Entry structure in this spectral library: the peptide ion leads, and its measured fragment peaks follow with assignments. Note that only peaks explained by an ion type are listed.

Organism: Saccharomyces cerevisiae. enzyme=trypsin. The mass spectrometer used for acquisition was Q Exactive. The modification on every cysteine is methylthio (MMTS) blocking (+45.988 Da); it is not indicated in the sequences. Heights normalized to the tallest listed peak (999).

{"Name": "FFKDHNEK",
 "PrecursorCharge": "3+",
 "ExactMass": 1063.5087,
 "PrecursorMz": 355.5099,
 "m_z": [74.06, 84.04, 84.08, 87.06, 101.11, 102.06, 110.07, 120.08, 129.10, 130.09, 147.11, 258.15, 267.15, 367.14, 377.18, 385.69, 390.20, 450.22, 459.23, 496.18, 527.25, 624.27, 642.28, 770.38],
 "y": [20, 89, 683, 12, 12, 53, 160, 999, 479, 128, 151, 35, 65, 12, 15, 18, 36, 15, 61, 13, 44, 20, 99, 38],
 "ann": ["y1 2+", "immonium E-H2O", "immonium K-NH3", "immonium N", "immonium K", "immonium E", "immonium H", "immonium F", "y1-H2O", "y1-NH3", "y1", "y2-H2O", "a2", "int DHN", "y6-NH3 2+", "y6 2+", "y3", "y7-H2O 2+", "y7 2+", "int DHNE", "y4", "y5-H2O", "y5", "y6"]}
Reliability: 99%

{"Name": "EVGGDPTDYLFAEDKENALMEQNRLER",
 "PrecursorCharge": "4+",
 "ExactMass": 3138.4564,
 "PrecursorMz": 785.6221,
 "m_z": [229.12, 230.08, 268.13, 279.10, 296.12, 314.13, 325.15, 392.18, 408.23, 440.18, 477.20, 590.28, 687.35, 698.34, 736.03, 737.35, 751.88, 790.39, 815.92, 816.42, 828.73, 862.41, 873.43, 894.77, 937.95, 973.47, 1047.01, 1103.55, 1185.08, 1242.60, 1293.12],
 "y": [242, 652, 233, 76, 133, 472, 151, 74, 74, 123, 253, 173, 98, 112, 80, 89, 120, 148, 321, 383, 165, 137, 211, 504, 268, 648, 999, 445, 229, 196, 148],
 "ann": ["b2", "int GGD", "b3-H2O", "int DY", "int DPT-H2O", "int DPT", "b4-H2O", "int DYL", "y6 2+", "b5-H2O", "int PTDY", "int PTDYL", "y11 2+", "y17 3+", "y18 3+", "int PTDYLF", "y12 2+", "y19 3+", "y13 2+", "y13 2+ M+1", "y20 3+", "y21 3+", "y14 2+", "y22 3+", "y15 2+", "y16 2+", "y17 2+", "y18 2+", "y19 2+", "y20 2+", "y21 2+"]}
Reliability: 99%

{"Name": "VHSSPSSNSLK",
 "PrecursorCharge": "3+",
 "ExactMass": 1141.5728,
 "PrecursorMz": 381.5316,
 "m_z": [84.08, 86.10, 87.06, 110.07, 129.10, 130.09, 147.11, 237.13, 260.20, 272.12, 324.16, 347.23, 393.19, 411.20, 461.27, 548.30, 635.33],
 "y": [832, 999, 228, 324, 871, 447, 796, 411, 143, 139, 125, 122, 405, 504, 138, 370, 177],
 "ann": ["immonium K-NH3", "immonium L/I", "immonium N", "immonium H", "y1-H2O", "y1-NH3", "y1", "b2", "y2", "int SSP", "b3", "y3", "b4-H2O", "b4", "y4", "y5", "y6"]}
Reliability: 99%

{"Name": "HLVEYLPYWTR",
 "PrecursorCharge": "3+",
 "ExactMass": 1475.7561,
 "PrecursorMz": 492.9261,
 "m_z": [102.05, 110.07, 136.08, 175.12, 223.15, 251.15, 462.25, 479.26, 625.31, 642.32, 722.36],
 "y": [322, 555, 889, 369, 165, 419, 459, 404, 450, 533, 999],
 "ann": ["immonium E", "immonium H", "immonium Y", "y1", "a2", "b2", "y3", "b4", "y4", "b5", "y5"]}
Reliability: 99%